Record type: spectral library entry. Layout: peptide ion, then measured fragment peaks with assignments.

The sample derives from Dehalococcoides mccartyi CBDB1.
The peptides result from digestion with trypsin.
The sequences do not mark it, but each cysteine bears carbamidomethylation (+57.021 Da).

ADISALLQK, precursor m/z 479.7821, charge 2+
  947.857 (1)
  887.522 (9) y8
  846.447 (1)
  844.490 (2)
  772.494 (29) y7
  754.483 (1) y7-18
  745.451 (1)
  743.444 (1)
  731.406 (14)
  730.421 (1)
  711.386 (2)
  702.371 (1)
  669.394 (2)
  664.295 (1)
  659.410 (100) y6
  647.389 (2)
  642.386 (3) y6-17
  641.400 (3) y6-18
  632.337 (10)
  626.392 (1)
  601.319 (2)
  572.377 (28) y5
  571.310 (2) b6
  555.353 (1) y5-17
  549.272 (1)
  545.305 (2)
  516.317 (2)
  513.303 (2)
  501.340 (13) y4
  470.338 (1)
  462.222 (1)
  458.225 (2) b5
  456.899 (1)
  440.214 (2) b5-18
  416.262 (2)
  388.256 (12) y3
  387.188 (4) b4
  386.750 (5) y7^2+
  385.245 (7) int(ISAL)
  369.176 (5) b4-18
  367.233 (2)
  357.250 (1)
  355.234 (1) int(LLQ)
  353.218 (1)
  341.182 (1)
  327.130 (2)
  316.149 (1) int(DIS)
  300.156 (4) b3
  275.171 (11) y2
  272.161 (9) a3
  267.149 (1)
  258.145 (8) y2-17
  257.161 (4) y2-18
  254.150 (4)
  249.159 (1)
  245.150 (1)
  242.150 (4) int(LQ)
  240.134 (3)
  229.118 (2) int(DI)
  227.176 (7)
  227.139 (2)
  211.107 (1)
  210.025 (2)
  208.097 (2)
  201.124 (13) int(IS)
  199.181 (8)
  187.144 (2)
  187.072 (13) b2
  185.165 (2)
  179.106 (1)
  175.119 (2)
  173.457 (2)
  173.128 (3) int(IS-28)
  159.077 (9) a2
  147.113 (5) y1
  141.066 (12)
  130.086 (2) y1-17
  129.102 (2) y1-18
Conf.: confident, 99%

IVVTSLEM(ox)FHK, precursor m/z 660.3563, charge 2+
  1294.529 (4)
  1268.671 (4)
  1206.621 (9) y10
  1190.977 (4)
  1107.551 (74) y9
  1096.433 (32)
  1095.425 (9)
  1092.519 (9)
  1091.529 (7)
  1043.552 (19) y9-64
  1015.430 (4)
  1008.482 (76) y8
  1000.162 (5)
  993.457 (8)
  992.445 (5)
  990.575 (7)
  990.468 (7) y8-18
  970.810 (6)
  963.285 (5)
  961.445 (6)
  944.483 (18) y8-64
  928.472 (5)
  926.572 (4)
  922.421 (10)
  921.419 (7)
  907.434 (37) y7
  897.849 (4)
  884.419 (100)
  883.414 (43)
  861.523 (9)
  843.436 (6) y7-64
  820.406 (13) y6
  809.334 (8)
  808.331 (7)
  797.529 (6)
  791.742 (5)
  773.366 (6)
  733.429 (10)
  727.232 (4)
  707.320 (11) y5
  671.343 (5)
  652.333 (9)
  651.843 (5) precursor-17^2+
  639.343 (34)
  628.846 (46)
  628.355 (8) precursor-64^2+
  624.535 (4)
  621.853 (4)
  621.759 (63)
  607.343 (21)
  603.812 (5) y10^2+
  588.818 (5)
  554.278 (32) y9^2+
  531.304 (8)
  514.769 (4)
  504.743 (19) y8^2+
  499.308 (5)
  472.443 (5)
  456.193 (5)
  454.223 (5) y7^2+
  449.230 (5)
  444.253 (5)
  442.714 (7)
  440.262 (50)
  421.226 (4)
  416.082 (5)
  409.748 (4)
  398.284 (5)
  386.505 (4)
  359.100 (75)
  353.227 (4)
  348.454 (4)
  341.090 (5)
  326.244 (6)
  312.229 (14) b3
  307.063 (15)
  305.868 (4)
  288.182 (4)
  285.154 (5)
  284.173 (8) y2
  267.777 (4)
  252.703 (4)
  246.181 (8)
  244.165 (5)
  242.076 (6)
  227.176 (5)
  217.568 (4)
  213.160 (72) b2
  210.025 (16)
  201.123 (5)
  199.180 (13)
  199.144 (4)
  185.165 (82) a2
  178.053 (6)
  147.915 (6)
  147.908 (12)
  147.895 (6)
  147.113 (9) y1
  147.092 (53)
  129.103 (6) y1-18
Conf.: confident, 99%

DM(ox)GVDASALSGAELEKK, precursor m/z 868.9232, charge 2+
  1459.254 (20)
  1318.683 (84) y13
  1279.099 (20)
  1278.919 (19)
  1252.068 (20)
  1241.929 (21)
  1206.749 (18)
  1203.658 (32) y12
  1132.619 (68) y11
  1079.085 (19)
  1070.925 (17)
  1045.592 (30) y10
  987.806 (18)
  974.550 (35) y9
  967.055 (17)
  942.282 (19)
  861.470 (56) y8
  859.913 (47) precursor-18^2+
  852.667 (18)
  836.921 (100) precursor-64^2+
  829.772 (18)
  820.869 (19)
  811.409 (18) y16^2+
  763.297 (21) b8
  758.375 (19)
  737.888 (36) y15^2+
  735.730 (19)
  730.274 (20)
  659.753 (19)
  655.382 (17)
  637.288 (19)
  611.246 (21)
  588.519 (15)
  582.605 (18)
  534.191 (32) b5
  513.794 (25)
  502.361 (18)
  497.956 (17)
  472.244 (19)
  451.888 (15)
  419.162 (18) b4
  397.236 (19)
  391.165 (40) a4
  389.779 (15)
  388.281 (19)
  365.462 (18)
  362.063 (19)
  357.395 (18)
  346.989 (18)
  338.316 (15)
  332.044 (17)
  328.842 (19)
  322.187 (15)
  320.091 (42) b3
  286.087 (17)
  274.525 (19)
  252.797 (16)
  240.030 (16)
  221.848 (18)
  198.861 (12)
  181.574 (13)
  179.704 (12)
  172.538 (9)
  172.495 (14)
  169.023 (10)
  163.447 (10)
  157.396 (14)
  141.477 (9)
  127.955 (8)
  125.706 (9)
Conf.: confident, 99%

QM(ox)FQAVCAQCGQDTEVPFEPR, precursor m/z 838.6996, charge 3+
  1932.676 (2)
  1778.543 (2)
  1677.107 (2)
  1652.078 (2)
  1434.633 (7) y12
  1320.335 (2)
  1310.594 (2)
  1274.598 (10) y11
  1240.491 (2) b10
  1217.575 (4) y10
  1133.082 (2)
  1089.522 (16) y9
  1080.464 (9) b9
  1050.359 (4)
  1032.350 (4)
  974.496 (10) y8
  957.074 (2)
  955.018 (2)
  952.404 (6) b8
  921.330 (3)
  904.200 (2)
  903.312 (3)
  897.883 (2)
  881.366 (8) b7
  876.828 (2)
  873.447 (12) y7
  864.336 (4) b7-17
  830.430 (2)
  821.328 (4)
  820.274 (4)
  804.839 (2)
  795.451 (3)
  790.755 (2)
  784.256 (2)
  744.404 (16) y6
  737.566 (2)
  721.336 (21) b6
  713.021 (2)
  705.245 (5)
  704.310 (5) b6-17
  703.326 (6) b6-18
  702.089 (2)
  693.340 (3) a6
  693.115 (2)
  691.236 (2)
  673.221 (3)
  657.338 (3) b6-64
  645.337 (100) y5
  639.747 (2)
  622.265 (6) b5
  605.239 (9) b5-17
  604.863 (2)
  604.256 (3) b5-18
  593.279 (3)
  582.516 (2)
  577.260 (2)
  551.229 (2) b4
  548.282 (4) y4
  534.203 (6) b4-17
  461.147 (4) int(CGQD)
  441.186 (3)
  434.824 (2)
  425.239 (2)
  423.172 (3) b3
  417.907 (2)
  401.214 (6) y3
  374.173 (4) int(PFE)
  361.170 (2)
  360.134 (6) int(CAQ)
  346.119 (7) int(QCG)
  328.113 (2)
  323.171 (11) y5^2+
  272.172 (23) y2
  235.086 (2)
  226.092 (2)
  213.740 (2)
  184.206 (2)
  184.108 (2)
  173.457 (8)
  171.717 (2)
  171.635 (1)
  169.628 (1)
  166.407 (3)
  163.058 (1)
  158.561 (2)
  150.273 (1)
  148.105 (2)
  133.043 (3) imm C(cam)
  132.580 (2)
  124.927 (2)
Conf.: confident, 99%

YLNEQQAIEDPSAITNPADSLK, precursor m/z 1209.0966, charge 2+
  1900.752 (17)
  1870.297 (11)
  1861.968 (13)
  1749.162 (12)
  1642.825 (13)
  1591.539 (11)
  1591.260 (14)
  1571.799 (15) y15 13C
  1570.785 (12) y15
  1479.886 (13)
  1457.710 (46) y14
  1328.668 (35) y13
  1311.286 (13)
  1213.646 (100) y12
  1204.549 (28) b10
  1184.219 (12)
  1168.995 (11)
  1122.101 (12)
  1116.602 (14) y11
  1097.942 (12)
  1090.514 (15)
  1065.047 (12)
  1057.432 (11)
  1043.204 (12)
  1029.665 (11)
  1002.398 (13)
  960.483 (21) b8
  958.525 (16) y9
  948.078 (11)
  918.908 (11)
  899.710 (12)
  847.402 (23) b7
  845.442 (30) y8
  830.369 (14) b7-17
  815.287 (11)
  807.976 (14)
  793.116 (12)
  774.614 (15)
  765.039 (13)
  759.949 (12)
  759.331 (19) b6-17
  744.391 (22) y7
  736.121 (11)
  730.812 (11)
  672.617 (12)
  649.497 (12)
  649.131 (13)
  648.298 (17) b5
  630.348 (38) y6
  607.542 (14)
  467.148 (12)
  464.208 (12)
  405.092 (12)
  401.285 (11)
  400.307 (12)
  347.228 (13) y3
  340.296 (11)
  338.989 (10)
  336.395 (12)
  333.817 (11)
  325.287 (11)
  307.416 (11)
  286.536 (12)
  278.402 (12)
  250.299 (13)
  230.627 (12)
  224.318 (12)
  210.649 (11)
  192.105 (7)
  183.958 (6)
  179.352 (6)
  160.514 (6)
  138.914 (7)
  124.956 (6)
  123.553 (6)
Conf.: confident, 99%